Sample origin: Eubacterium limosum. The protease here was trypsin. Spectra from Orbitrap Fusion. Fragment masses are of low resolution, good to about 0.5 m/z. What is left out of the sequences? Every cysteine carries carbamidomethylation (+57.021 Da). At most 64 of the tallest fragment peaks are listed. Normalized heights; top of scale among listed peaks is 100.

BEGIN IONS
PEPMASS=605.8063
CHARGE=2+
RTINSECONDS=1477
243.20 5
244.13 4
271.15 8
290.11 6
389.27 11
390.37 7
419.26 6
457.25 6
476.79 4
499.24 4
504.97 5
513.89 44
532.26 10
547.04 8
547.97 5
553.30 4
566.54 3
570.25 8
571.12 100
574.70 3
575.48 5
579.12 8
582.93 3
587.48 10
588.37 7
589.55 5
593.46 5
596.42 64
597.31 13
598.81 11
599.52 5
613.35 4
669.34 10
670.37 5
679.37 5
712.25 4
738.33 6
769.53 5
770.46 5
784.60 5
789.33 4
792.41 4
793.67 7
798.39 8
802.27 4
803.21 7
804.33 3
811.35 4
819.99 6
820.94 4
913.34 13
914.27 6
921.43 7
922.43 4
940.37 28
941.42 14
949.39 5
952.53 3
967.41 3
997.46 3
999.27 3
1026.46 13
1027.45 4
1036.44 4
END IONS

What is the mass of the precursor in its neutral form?
By the relation M = (m/z − 1.00728) × 2, M is 1209.598 Da.

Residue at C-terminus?
That is arginine (R).

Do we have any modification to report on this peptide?
No, none.

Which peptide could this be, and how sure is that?
AILDEHLEDR - 99%

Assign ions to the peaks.
y_2 (290.11) | y_3 (419.26) | y_4 (532.26) | y_5 (669.34) | y_6 (798.39) | y_7 (913.34) | y_8 (1026.46) | y_8++ (513.89) | b_6 (679.37) | b_7 (792.41) | b_8 (921.43) | b_9 (1036.44) | prec-H2O++ (596.42) | y_5 isotope (670.37) | y_7 isotope (914.27) | b_8 isotope (922.43) | y_8 isotope (1027.45)